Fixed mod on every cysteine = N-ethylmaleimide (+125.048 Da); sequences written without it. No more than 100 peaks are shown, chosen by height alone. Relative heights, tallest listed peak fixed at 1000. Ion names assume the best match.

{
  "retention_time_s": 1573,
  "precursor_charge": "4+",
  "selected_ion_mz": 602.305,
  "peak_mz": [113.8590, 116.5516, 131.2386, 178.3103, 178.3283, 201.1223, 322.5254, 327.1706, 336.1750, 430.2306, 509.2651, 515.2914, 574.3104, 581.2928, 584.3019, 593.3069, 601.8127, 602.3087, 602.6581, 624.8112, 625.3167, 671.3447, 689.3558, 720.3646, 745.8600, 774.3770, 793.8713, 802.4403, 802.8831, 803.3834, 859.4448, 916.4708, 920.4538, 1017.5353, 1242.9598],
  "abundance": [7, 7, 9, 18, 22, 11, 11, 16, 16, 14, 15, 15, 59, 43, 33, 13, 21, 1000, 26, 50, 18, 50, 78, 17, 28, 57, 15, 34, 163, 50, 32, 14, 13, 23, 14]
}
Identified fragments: 720.3646: y_7, 1017.5353: y_10 +PSL, 509.2651: y_10(2+), 581.2928: y_12(2+) +GS, 624.8112: y_13(2+) +S, 745.8600: y_16(2+) +GGQ, 774.3770: y_17(2+) +G, 802.8831: y_18(2+) +G, 515.2914: b_5, 689.3558: b_7 +SS, 802.4403: b_8 +L, 859.4448: b_9 +G, 430.2306: b_9(2+), 916.4708: b_10 +G, 793.8713: y_18-18(2+), 584.3019: b_6-18, 671.3447: b_7-18, 336.1750: b_7-18(2+), 201.1223: internal SL, 625.3167: y_13(2+)+i, 803.3834: y_18(2+)+i
Peptide: RVSTASSLGGGGQSGSPSLGSGSERK [0.90]
Modified residues: none
Monoisotopic mass: 2405.1895 Da
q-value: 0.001
Neutral mass: 2405.191 Da

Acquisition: Species in the dataset: Yarrowia lipolytica and Rhodotorula toruloides. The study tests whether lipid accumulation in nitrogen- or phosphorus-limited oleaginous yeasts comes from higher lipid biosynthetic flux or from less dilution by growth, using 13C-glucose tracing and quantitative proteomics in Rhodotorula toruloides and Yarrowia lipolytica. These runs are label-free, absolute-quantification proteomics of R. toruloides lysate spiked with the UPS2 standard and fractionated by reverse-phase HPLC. Conditions of this sample: strain: IFO0880; material: cells; method: label-free data-dependent acquisition, Orbitrap Fusion Lumos. Cleaved with trypsin. Fragmentation was carried out by HCD.